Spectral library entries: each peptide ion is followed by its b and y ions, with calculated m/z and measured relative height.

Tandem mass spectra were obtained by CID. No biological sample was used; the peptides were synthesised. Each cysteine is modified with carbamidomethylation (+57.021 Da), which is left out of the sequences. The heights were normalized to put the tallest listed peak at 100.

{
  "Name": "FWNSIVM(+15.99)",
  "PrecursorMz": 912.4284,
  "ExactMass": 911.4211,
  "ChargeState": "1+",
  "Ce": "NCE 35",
  "ions": [[265.122, 2, "y2"], [334.155, 12, "b2"], [378.206, 4, "y3"], [448.198, 14, "b3"], [465.238, 8, "y4"], [535.230, 11, "b4"], [579.281, 10, "y5"], [648.314, 55, "b5"], [747.382, 100, "b6"], [765.360, 2, "y6"]]
}

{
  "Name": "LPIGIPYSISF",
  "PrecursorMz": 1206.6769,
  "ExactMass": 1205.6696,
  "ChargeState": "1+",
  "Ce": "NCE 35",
  "ions": [[381.250, 8, "b4"], [453.234, 1, "y4"], [494.334, 8, "b5"], [591.386, 2, "b6"], [713.350, 100, "y6"], [754.450, 6, "b7"], [826.435, 4, "y7"], [841.482, 17, "b8"], [883.456, 4, "y8"], [954.566, 30, "b9"], [996.540, 5, "y9"], [1041.598, 18, "b10"], [1093.593, 6, "y10"]]
}

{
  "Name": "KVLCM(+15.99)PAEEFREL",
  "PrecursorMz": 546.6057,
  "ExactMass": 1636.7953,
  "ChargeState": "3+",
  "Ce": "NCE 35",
  "ions": [[228.171, 2, "b2"], [261.145, 1, "y2"], [282.661, 2, "y4++"], [324.664, 8, "b5++"], [341.255, 10, "b3"], [347.182, 3, "y5++"], [373.190, 20, "b6++"], [408.709, 96, "b7++"], [411.703, 7, "y6++"], [417.246, 13, "y3"], [473.230, 71, "b8++"], [495.748, 21, "y8++"], [501.285, 10, "b4"], [537.752, 38, "b9++"], [564.314, 42, "y4"], [569.266, 15, "y9++"], [611.286, 11, "b10++"], [648.321, 34, "b5"], [649.281, 26, "y10++"], [689.336, 19, "b11++"], [693.357, 55, "y5"], [705.823, 6, "y11++"], [745.374, 1, "b6"], [753.858, 43, "b12++"], [755.357, 9, "y12++"], [816.411, 13, "b7"], [822.399, 100, "y6"], [893.436, 2, "y7"], [945.453, 6, "b8"], [990.489, 5, "y8"], [1074.496, 1, "b9"]]
}

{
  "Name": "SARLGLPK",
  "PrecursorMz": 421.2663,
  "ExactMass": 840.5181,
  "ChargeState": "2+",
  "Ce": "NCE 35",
  "ions": [[147.113, 2, "y1"], [244.166, 34, "y2"], [299.687, 1, "b6++"], [315.178, 3, "b3"], [348.214, 9, "b7++"], [357.250, 1, "y3"], [414.271, 2, "y4"], [485.283, 3, "b5"], [527.355, 2, "y5"], [598.367, 100, "b6"]]
}

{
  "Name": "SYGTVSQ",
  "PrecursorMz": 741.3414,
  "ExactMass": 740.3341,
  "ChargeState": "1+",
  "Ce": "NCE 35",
  "ions": [[234.108, 11, "y2"], [251.103, 2, "b2"], [308.124, 2, "b3"], [333.177, 13, "y3"], [409.172, 13, "b4"], [434.225, 7, "y4"], [491.246, 38, "y5"], [508.240, 100, "b5"], [595.272, 33, "b6"]]
}

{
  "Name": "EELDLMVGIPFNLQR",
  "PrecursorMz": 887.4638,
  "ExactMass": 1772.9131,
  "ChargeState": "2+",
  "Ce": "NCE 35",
  "ions": [[487.203, 1, "b4"], [530.305, 2, "y4"], [600.288, 2, "b5"], [677.373, 2, "y5"], [701.879, 2, "y12++"], [731.328, 6, "b6"], [758.421, 2, "y13++"], [774.426, 100, "y6"], [822.943, 1, "y14++"], [830.396, 18, "b7"], [944.531, 36, "y8"], [1000.502, 46, "b9"], [1043.600, 13, "y9"], [1174.640, 7, "y10"], [1244.623, 2, "b11"], [1287.724, 2, "y11"], [1471.750, 2, "b13"], [1599.809, 2, "b14"]]
}

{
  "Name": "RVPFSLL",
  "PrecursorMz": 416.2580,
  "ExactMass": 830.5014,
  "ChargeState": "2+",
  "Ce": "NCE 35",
  "ions": [[132.102, 21, "y1"], [245.186, 11, "y2"], [256.177, 9, "b2"], [294.169, 2, "b5++"], [332.218, 3, "y3"], [350.711, 66, "b6++"], [500.298, 4, "b4"], [576.339, 12, "y5"], [587.330, 18, "b5"], [700.414, 100, "b6"]]
}

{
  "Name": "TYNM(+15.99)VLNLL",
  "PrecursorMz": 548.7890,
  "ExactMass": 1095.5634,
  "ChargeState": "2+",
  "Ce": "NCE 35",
  "ions": [[245.186, 14, "y2"], [359.229, 64, "y3"], [472.313, 33, "y4"], [526.197, 36, "b4"], [571.381, 7, "y5"], [625.265, 39, "b5"], [718.417, 3, "y6"], [738.349, 100, "b6"], [852.392, 46, "b7"], [965.476, 26, "b8"]]
}

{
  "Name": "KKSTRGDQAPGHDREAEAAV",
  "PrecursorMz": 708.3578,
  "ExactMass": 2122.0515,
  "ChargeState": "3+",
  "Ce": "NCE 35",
  "ions": [[387.217, 16, "b7++"], [451.246, 3, "b8++"], [486.765, 19, "b9++"], [563.802, 10, "b11++"], [576.276, 35, "y11++"], [632.331, 16, "b12++"], [658.399, 6, "b6"], [675.823, 64, "y13++"], [689.845, 74, "b13++"], [745.384, 16, "y7"], [767.895, 6, "b14++"], [773.426, 39, "b7"], [832.417, 16, "b15++"], [860.411, 6, "y8"], [867.935, 19, "b16++"], [932.456, 45, "b17++"], [933.938, 81, "y18++"], [967.975, 77, "b18++"], [972.522, 29, "b9"], [997.986, 100, "y19++"], [1003.494, 81, "b19++"], [1054.491, 10, "y10"], [1126.596, 3, "b11"], [1151.544, 13, "y11"], [1350.640, 10, "y13"]]
}

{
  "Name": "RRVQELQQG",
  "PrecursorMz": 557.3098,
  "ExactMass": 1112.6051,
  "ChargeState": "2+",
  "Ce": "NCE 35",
  "ions": [[204.098, 14, "y2"], [270.672, 5, "b4++"], [313.210, 10, "b2"], [332.156, 3, "y3"], [335.193, 37, "b5++"], [391.735, 16, "b6++"], [412.278, 4, "b3"], [445.241, 6, "y4"], [455.764, 45, "b7++"], [479.259, 10, "y8++"], [519.794, 100, "b8++"], [540.336, 60, "b4"], [669.379, 16, "b5"], [702.342, 4, "y6"], [782.463, 9, "b6"], [801.410, 2, "y7"], [910.522, 5, "b7"], [957.511, 4, "y8"]]
}

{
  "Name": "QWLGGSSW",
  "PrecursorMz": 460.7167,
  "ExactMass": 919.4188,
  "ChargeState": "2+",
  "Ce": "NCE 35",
  "ions": [[205.097, 100, "y1"], [292.129, 39, "y2"], [315.145, 23, "b2"], [428.229, 32, "b3"], [436.183, 30, "y4"], [485.251, 2, "b4"], [542.272, 5, "b5"], [629.304, 14, "b6"], [716.336, 66, "b7"], [792.367, 25, "y7"]]
}

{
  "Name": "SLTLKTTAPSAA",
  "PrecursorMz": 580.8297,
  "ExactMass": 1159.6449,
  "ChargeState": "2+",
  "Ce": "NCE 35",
  "ions": [[201.123, 4, "b2"], [248.124, 2, "y3"], [302.171, 3, "b3"], [345.177, 72, "y4"], [415.255, 7, "b4"], [416.214, 34, "y5"], [457.271, 5, "b9++"], [480.772, 17, "y10++"], [500.787, 11, "b10++"], [517.262, 6, "y6"], [536.306, 41, "b11++"], [537.314, 20, "y11++"], [543.350, 16, "b5"], [618.309, 6, "y7"], [644.398, 2, "b6"], [745.445, 38, "b7"], [746.404, 20, "y8"], [816.483, 100, "b8"], [859.488, 5, "y9"], [913.535, 2, "b9"], [960.536, 16, "y10"], [1000.567, 3, "b10"]]
}

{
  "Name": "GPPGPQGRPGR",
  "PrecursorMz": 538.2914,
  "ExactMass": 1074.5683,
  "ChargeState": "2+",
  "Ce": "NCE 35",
  "ions": [[155.081, 5, "b2"], [175.119, 9, "y1"], [252.134, 4, "b3"], [309.156, 11, "b4"], [329.193, 72, "y3"], [384.217, 23, "y7++"], [406.208, 2, "b5"], [412.728, 10, "y8++"], [422.725, 2, "b9++"], [451.236, 2, "b10++"], [461.254, 100, "y9++"], [485.294, 3, "y4"], [509.781, 48, "y10++"], [542.316, 1, "y5"], [591.289, 5, "b7"], [670.374, 2, "y6"], [747.390, 58, "b8"], [767.427, 18, "y7"], [824.449, 65, "y8"], [844.442, 2, "b9"], [901.464, 22, "b10"], [921.501, 58, "y9"]]
}